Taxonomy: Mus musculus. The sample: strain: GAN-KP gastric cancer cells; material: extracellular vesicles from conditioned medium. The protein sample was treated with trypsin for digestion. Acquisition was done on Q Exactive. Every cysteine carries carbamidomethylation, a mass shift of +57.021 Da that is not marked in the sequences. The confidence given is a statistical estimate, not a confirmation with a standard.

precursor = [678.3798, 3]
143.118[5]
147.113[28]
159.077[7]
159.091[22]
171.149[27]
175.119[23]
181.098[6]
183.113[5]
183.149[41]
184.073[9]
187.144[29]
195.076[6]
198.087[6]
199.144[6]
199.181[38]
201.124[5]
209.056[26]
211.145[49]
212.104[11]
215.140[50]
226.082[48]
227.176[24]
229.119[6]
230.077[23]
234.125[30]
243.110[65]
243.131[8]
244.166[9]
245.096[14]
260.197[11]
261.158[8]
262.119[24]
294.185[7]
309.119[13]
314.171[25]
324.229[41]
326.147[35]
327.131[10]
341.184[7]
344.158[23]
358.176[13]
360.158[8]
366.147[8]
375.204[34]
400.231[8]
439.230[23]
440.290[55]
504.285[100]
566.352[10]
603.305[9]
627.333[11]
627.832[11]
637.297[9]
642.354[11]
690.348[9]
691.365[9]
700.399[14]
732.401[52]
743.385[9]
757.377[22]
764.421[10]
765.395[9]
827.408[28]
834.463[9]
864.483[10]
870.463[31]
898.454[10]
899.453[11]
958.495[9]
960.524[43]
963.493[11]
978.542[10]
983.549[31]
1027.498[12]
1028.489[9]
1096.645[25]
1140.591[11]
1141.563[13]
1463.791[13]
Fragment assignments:
* 147.11 = y(1)
* 260.20 = y(2)
* 504.29 = y(4)
* 690.35 = y(6)
* 827.41 = y(7)
* 898.45 = y(8)
* 1027.50 = y(9)
* 1140.59 = y(10)
* 627.33 = y(11)^2
* 1463.79 = y(13)
* 732.40 = y(13)^2
* 243.11 = b(2)
* 344.16 = b(3)
* 440.29 = y(4)-CH4SO
* 963.49 = y(9)-CH4SO
* 700.40 = y(13)-CH4SO^2
* 226.08 = b(2)-NH3
* 326.15 = b(3)-H2O
* 327.13 = b(3)-NH3
* 439.23 = b(4)-H2O
* 314.17 = int. LEA
* 324.23 = int. LIP
* 566.35 = int. PLLLE
* 627.83 = y(11)^2 iso1
* 899.45 = y(8) iso1
Best hit: NQTLIPLLLEAHADPM(ox)IK (prob. 99%)
Formula: C91H153N23O27S
Theoretical neutral mass: 2032.1027 Da
Error: +7.3 ppm
Backbone bonds with an ion: 12 of 17
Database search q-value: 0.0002
Protein match: Ankyrin repeat domain-containing protein 22 (Ankrd22, Q9D3J5)
Residues: 147-164
Order taken from the database: N1-Q2, P6-L7, A13-D14, P15-M16